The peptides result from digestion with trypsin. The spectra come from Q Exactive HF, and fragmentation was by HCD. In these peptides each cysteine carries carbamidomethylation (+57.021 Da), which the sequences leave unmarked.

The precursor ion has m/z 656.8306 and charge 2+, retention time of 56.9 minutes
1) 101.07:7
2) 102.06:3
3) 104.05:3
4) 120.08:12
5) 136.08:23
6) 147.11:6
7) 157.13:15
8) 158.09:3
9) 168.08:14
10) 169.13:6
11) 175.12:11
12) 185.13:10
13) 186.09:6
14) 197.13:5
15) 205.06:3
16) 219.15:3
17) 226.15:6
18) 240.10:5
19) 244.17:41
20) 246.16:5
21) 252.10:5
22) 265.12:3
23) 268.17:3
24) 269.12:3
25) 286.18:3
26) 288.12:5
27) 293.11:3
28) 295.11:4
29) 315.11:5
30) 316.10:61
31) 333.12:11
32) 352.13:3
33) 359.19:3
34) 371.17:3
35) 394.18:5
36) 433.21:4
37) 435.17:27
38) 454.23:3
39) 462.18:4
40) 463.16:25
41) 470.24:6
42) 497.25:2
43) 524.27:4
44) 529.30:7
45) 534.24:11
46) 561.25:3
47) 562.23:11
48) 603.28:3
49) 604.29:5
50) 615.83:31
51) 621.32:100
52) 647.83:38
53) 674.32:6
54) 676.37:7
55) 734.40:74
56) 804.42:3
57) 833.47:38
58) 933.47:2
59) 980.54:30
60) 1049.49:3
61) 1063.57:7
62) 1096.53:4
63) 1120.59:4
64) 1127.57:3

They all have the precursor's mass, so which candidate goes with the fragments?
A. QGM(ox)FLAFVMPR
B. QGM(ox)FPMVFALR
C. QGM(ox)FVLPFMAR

The answer is C.

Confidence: firm, 99%
Fragment ions: 101.07 is a1 | 104.05 is immonium M | 120.08 is immonium F | 158.09 is a2 | 168.08 is b2-H2O | 175.12 is y1 | 186.09 is b2 | 205.06 is internal GM(ox) | 246.16 is y2 | 269.12 is b3-CH4SO | 295.11 is internal M(ox)F | 315.11 is b3-H2O | 316.10 is b3-NH3 | 333.12 is b3 | 352.13 is internal GM(ox)F | 359.19 is y6-NH3^2 | 394.18 is internal M(ox)FV | 462.18 is b4-H2O | 463.16 is b4-NH3 | 524.27 is y4 | 561.25 is b5-H2O | 562.23 is b5-NH3 | 604.29 is y5-NH3 | 621.32 is y5 | 647.83 is p-H2O^2 | 734.40 is y6 | 833.47 is y7 | 980.54 is y8 | 1049.49 is b9-H2O | 1063.57 is y9-CH4SO | 1120.59 is y10-CH4SO | 1127.57 is y9